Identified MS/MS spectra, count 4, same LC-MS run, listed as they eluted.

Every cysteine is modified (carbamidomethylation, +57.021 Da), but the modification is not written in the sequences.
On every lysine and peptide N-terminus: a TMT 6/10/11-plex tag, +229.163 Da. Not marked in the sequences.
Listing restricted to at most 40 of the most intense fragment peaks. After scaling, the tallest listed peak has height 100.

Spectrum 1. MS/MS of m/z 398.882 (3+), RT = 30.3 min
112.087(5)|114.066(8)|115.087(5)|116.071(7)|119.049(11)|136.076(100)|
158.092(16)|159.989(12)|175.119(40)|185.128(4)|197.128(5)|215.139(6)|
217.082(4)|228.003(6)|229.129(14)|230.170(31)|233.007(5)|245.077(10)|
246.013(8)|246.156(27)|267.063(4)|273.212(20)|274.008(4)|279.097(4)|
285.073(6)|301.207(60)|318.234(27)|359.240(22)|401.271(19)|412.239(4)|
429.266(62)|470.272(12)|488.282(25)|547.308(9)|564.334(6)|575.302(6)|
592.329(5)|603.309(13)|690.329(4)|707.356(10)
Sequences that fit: {"AQYDELAR": "99%"}
Observed mass: 1193.624 Da
Peak assignments: y(1) 175.12; y(2) 246.16; y(3) 359.24; y(4) 488.28; y(5) 603.31; b(1) 301.21; b(2) 429.27; b(3) 592.33; b(4) 707.36; y(1)-NH3 158.09; y(2)-NH3 229.13; y(4)-H2O 470.27; b(2)-NH3 412.24; b(3)-NH3 575.30; b(4)-NH3 690.33; a(1) 273.21; a(2) 401.27; a(3) 564.33; int(LA) 185.13; int(DE-CO) 217.08; int(DE) 245.08; int(YD) 279.10; imm R-NH3 112.09; imm Y 136.08; tag ion 230.17

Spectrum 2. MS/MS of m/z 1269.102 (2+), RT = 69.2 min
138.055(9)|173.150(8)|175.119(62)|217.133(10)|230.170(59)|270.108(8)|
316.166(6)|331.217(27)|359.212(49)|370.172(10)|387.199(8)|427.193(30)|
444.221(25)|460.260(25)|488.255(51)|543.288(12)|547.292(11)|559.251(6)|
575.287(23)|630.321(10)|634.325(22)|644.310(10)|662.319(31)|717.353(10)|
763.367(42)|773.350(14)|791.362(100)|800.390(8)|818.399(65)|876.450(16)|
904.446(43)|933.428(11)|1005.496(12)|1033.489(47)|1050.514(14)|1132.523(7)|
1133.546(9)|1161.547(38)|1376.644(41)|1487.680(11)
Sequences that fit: {"EESSELEQPFAQDTSSVGPDR": "99%"}
Observed mass: 2536.189 Da
Peak assignments: y(1) 175.12; y(3) 387.20; y(4) 444.22; y(5) 543.29; y(6) 630.32; y(7) 717.35; y(8) 818.40; y(9) 933.43; y(11) 1132.52; y(13) 1376.64; b(1) 359.21; b(2) 488.26; b(3) 575.29; b(4) 662.32; b(5) 791.36; b(6) 904.45; b(7) 1033.49; b(8) 1161.55; y(3)-NH3 370.17; y(4)-NH3 427.19; y(8)-H2O 800.39; y(14)-NH3 1487.68; b(4)-H2O 644.31; b(5)-H2O 773.35; a(1) 331.22; a(2) 460.26; a(3) 547.29; a(4) 634.33; a(5) 763.37; a(6) 876.45; a(7) 1005.50; a(8) 1133.55; int(GPD) 270.11; int(PFA) 316.17; int(PFAQD) 559.25; tag ion 230.17

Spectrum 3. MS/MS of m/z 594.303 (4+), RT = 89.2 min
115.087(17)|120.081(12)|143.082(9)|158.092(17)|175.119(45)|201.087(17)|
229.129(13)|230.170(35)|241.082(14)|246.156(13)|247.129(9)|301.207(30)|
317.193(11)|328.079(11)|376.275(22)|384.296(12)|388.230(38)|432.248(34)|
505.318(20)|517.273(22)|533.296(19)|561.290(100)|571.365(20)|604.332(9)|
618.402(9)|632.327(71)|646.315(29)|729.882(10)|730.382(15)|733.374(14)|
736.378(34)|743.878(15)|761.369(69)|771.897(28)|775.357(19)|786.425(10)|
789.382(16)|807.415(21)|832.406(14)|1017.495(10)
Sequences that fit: {"AMEAEAAGLREQLEEEAAAR": "99%"}
Observed mass: 2373.183 Da
Peak assignments: y(1) 175.12; y(2) 246.16; y(3) 317.19; y(4) 388.23; y(5) 517.27; y(6) 646.32; y(7) 775.36; y(13)++ 736.38; y(14)++ 771.90; y(15)++ 807.42; b(1) 301.21; b(2) 432.25; b(3) 561.29; b(4) 632.33; b(5) 761.37; b(6) 832.41; b(12)++ 743.88; y(1)-NH3 158.09; y(2)-NH3 229.13; a(3) 533.30; a(4) 604.33; a(5) 733.37; int(AA-CO) 115.09; int(AA) 143.08; int(EA) 201.09; tag ion 230.17

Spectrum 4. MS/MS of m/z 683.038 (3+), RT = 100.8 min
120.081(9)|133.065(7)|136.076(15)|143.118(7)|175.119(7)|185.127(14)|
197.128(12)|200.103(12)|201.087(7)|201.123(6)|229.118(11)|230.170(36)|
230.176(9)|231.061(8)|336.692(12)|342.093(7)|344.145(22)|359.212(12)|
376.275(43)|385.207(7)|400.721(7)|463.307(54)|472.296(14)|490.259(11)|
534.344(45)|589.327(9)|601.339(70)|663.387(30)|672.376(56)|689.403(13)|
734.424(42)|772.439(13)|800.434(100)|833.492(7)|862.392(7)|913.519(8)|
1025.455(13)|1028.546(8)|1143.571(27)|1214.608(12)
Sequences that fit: {"ELEAQLDDAVAEASK": "99%"}
Observed mass: 2046.092 Da
Peak assignments: y(1) 376.28; y(2) 463.31; y(3) 534.34; y(4) 663.39; y(5) 734.42; y(6) 833.49; b(1) 359.21; b(2) 472.30; b(3) 601.34; b(4) 672.38; b(5) 800.43; b(6) 913.52; b(7) 1028.55; b(8) 1143.57; b(9) 1214.61; a(5) 772.44; int(AQ) 200.10; int(EA) 201.09; int(LD-CO) 201.12; int(LD) 229.12; int(DD) 231.06; int(LDD) 344.15; tag ion 230.17

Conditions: Sample species: Homo sapiens. The enzyme used for digestion was trypsin. The instrument was Q Exactive HF, and the fragmentation method was HCD.